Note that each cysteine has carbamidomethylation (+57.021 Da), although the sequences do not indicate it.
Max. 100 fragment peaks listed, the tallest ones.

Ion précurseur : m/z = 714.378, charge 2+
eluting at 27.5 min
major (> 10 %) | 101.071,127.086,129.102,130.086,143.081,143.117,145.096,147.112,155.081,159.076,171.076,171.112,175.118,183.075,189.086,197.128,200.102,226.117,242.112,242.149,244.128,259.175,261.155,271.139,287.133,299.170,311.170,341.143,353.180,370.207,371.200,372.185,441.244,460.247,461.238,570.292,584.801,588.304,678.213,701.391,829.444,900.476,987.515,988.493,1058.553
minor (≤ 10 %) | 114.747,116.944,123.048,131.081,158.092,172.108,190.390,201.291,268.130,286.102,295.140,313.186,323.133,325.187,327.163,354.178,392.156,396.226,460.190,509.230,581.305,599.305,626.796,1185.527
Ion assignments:
ion	m/z
y(1)	147.112
y(2)	261.155
y(4)	460.247
y(5)	588.304
y(6)	701.391
y(7)	829.444
y(8)	900.476
y(9)	987.515
y(10)	1058.553
b(2)	171.112
b(3)	242.149
b(4)	370.207
b(5)	441.244
b(7)	599.305
y(1)-H2O	129.102
y(1)-NH3	130.086
y(2)-NH3	244.128
y(3)-H2O	371.200
y(3)-NH3	372.185
y(11)-H2O(2+)	584.801
b(4)-NH3	353.180
b(7)-H2O	581.305
a(2)	143.117
int. AS-CO	131.081
int. AS	159.076
int. AQ-CO	172.108
int. AQ	200.102
int. AQA	271.139
int. QAS	287.133
int. VAQ	299.170
int. AQL	313.186
immonium Q	101.071
ID: AVAQASAQLQAQNK (prob. 0.90)
Modified residues: none
Matched intensity: 64%
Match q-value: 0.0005
Order taken from the database: A1-V2, A11-Q12

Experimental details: The digesting enzyme was trypsin. Fragmentation was carried out by HCD, with Q Exactive as the instrument.